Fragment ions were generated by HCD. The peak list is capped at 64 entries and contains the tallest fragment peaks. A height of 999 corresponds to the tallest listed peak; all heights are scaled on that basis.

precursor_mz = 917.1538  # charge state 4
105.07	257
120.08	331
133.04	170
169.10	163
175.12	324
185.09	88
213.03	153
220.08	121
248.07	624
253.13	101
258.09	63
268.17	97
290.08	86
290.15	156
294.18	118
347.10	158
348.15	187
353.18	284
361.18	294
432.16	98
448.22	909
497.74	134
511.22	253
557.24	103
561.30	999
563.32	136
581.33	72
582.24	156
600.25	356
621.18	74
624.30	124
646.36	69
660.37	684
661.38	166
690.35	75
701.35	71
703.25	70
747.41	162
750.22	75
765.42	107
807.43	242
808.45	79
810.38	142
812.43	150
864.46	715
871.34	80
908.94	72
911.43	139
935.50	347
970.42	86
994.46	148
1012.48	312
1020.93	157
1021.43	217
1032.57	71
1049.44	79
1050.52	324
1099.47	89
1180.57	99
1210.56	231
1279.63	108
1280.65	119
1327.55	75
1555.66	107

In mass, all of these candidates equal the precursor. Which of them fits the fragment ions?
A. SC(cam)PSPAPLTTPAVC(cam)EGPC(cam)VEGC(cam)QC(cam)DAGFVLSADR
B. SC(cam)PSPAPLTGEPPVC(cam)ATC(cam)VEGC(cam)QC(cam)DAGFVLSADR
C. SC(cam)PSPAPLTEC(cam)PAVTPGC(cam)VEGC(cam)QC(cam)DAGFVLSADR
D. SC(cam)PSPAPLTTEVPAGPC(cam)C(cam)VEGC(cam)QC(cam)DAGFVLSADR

A, which is SC(cam)PSPAPLTTPAVC(cam)EGPC(cam)VEGC(cam)QC(cam)DAGFVLSADR. Looking at matched b and y ions, we get 23 for A, 17 for B, 18 for C and 19 for D.

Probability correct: 0.99
Labelled peaks: y1 175.12; y2 290.15; y3 361.18; y4 448.22; y5 561.30; y6 660.37; y7 807.43; y8 864.46; y9 935.50; y10 1050.52; y11 1210.56; y14 1555.66; y18++ 1020.93; y19++ 1049.44; y24++ 1327.55; b2 248.07; b4 432.16; b6 600.25; b8 810.38; b9 911.43; b10 1012.48; b12 1180.57; b13 1279.63; b6-H2O 582.24; b10-H2O 994.46; a2 220.08; internal PA 169.10; internal PS 185.09; internal C(cam)P 258.09; internal PAV 268.17; internal C(cam)E 290.08; internal C(cam)EG 347.10; internal PSPA 353.18; internal PAVC(cam)E 557.24; internal PSPAPL 563.32; internal PAPLTT 581.33; internal PC(cam)VEGC(cam) 703.25; Imm-F 120.08; Imm-C(cam) 133.04; y18++ 13C 1021.43